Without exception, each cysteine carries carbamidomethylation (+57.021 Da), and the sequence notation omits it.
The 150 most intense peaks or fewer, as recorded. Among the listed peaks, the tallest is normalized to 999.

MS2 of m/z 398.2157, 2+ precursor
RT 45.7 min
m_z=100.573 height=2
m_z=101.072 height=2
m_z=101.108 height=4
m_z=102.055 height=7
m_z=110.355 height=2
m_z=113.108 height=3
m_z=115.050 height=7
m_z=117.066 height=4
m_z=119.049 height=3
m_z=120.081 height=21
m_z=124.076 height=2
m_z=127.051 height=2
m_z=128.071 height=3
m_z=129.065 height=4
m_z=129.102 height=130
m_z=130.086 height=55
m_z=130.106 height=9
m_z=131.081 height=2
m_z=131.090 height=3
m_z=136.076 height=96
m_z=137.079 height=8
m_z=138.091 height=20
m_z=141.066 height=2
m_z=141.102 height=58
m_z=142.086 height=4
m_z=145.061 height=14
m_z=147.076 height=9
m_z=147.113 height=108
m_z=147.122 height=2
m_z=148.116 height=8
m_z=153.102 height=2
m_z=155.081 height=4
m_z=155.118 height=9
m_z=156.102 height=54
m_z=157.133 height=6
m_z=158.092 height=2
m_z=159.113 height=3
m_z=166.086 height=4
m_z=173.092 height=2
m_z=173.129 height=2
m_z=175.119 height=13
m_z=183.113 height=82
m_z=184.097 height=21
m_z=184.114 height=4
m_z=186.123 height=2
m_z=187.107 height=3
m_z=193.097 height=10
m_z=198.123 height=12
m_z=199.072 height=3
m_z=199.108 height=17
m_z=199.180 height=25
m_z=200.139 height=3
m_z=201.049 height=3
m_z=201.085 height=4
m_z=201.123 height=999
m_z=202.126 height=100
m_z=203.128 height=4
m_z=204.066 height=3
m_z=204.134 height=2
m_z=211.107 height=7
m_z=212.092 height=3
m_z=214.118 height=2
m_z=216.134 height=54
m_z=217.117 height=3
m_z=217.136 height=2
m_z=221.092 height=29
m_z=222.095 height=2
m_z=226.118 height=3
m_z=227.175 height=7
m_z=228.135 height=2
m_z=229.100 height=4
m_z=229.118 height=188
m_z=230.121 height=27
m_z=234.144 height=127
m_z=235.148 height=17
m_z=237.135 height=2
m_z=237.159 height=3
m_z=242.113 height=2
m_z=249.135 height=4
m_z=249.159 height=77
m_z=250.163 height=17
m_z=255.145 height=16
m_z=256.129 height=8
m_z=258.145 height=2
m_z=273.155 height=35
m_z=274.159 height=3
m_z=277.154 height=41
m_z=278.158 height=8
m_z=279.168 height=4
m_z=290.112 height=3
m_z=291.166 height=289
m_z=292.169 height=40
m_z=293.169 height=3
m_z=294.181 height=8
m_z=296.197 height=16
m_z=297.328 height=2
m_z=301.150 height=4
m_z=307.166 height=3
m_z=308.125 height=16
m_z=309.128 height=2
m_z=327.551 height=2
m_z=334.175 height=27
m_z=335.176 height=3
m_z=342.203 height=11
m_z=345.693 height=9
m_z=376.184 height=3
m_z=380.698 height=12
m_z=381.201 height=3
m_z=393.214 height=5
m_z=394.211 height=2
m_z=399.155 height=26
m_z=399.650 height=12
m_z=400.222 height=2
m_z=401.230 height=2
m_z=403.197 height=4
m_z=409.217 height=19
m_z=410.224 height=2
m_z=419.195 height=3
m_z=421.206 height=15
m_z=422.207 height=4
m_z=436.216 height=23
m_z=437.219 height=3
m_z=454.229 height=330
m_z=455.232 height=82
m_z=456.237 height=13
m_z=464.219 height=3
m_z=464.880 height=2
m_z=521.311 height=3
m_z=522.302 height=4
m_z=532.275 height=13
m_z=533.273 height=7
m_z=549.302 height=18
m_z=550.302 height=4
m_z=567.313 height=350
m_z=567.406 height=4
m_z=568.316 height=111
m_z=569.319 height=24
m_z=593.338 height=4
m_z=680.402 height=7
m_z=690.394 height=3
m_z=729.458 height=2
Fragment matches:
101.108: imm K
117.066: internal GS-28
127.051: internal GS-18
129.102: y1-18
130.086: y1-17
130.106: y1-18 M+1
131.090: y1-17 M+1
136.076: imm Y
137.079: imm Y M+1
145.061: internal GS
147.113: y1
148.116: y1 M+1
193.097: internal YG-28
199.180: internal LL-28
201.123: a2
202.126: a2 M+1
203.128: a2 M+2
211.107: b2-18
216.134: y2-18
217.117: y2-17
217.136: y2-18 M+1
221.092: internal YG
222.095: internal YG M+1
227.175: internal LL
229.118: b2
230.121: b2 M+1
234.144: y2
235.148: y2 M+1
249.159: internal LY-28
250.163: internal LY-28 M+1
273.155: y3-18
274.159: y3-18 M+1
277.154: internal LY
278.158: internal LY M+1
290.112: internal YGS-18
291.166: y3
292.169: y3 M+1
308.125: internal YGS
309.128: internal YGS M+1
334.175: internal LYG
335.176: internal LYG M+1
342.203: b3
421.206: internal LYGS
422.207: internal LYGS M+1
436.216: y4-18
437.219: y4-18 M+1
454.229: y4
455.232: y4 M+1
456.237: y4 M+2
549.302: y5-18
550.302: y5-18 M+1
567.313: y5
568.316: y5 M+1
569.319: y5 M+2
680.402: y6
ID: DLLYGSK, 0.99
Modifications: none
Elemental formula: C36H58N8O12
Calculated monoisotopic mass: 794.4174 Da
Explained intensity: 85%
Taxon: Chlorella vulgaris
Measured neutral mass: 794.417 Da
Residues whose order the peaks leave open: none

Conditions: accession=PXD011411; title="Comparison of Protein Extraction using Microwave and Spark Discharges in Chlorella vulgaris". The analysed material came from Chlorella vulgaris. Experimental condition: material: whole cells; treatment: spark discharge; extract: pellet; time: directly processed. The protease used was trypsin. Run on Q Exactive, fragmented with HCD.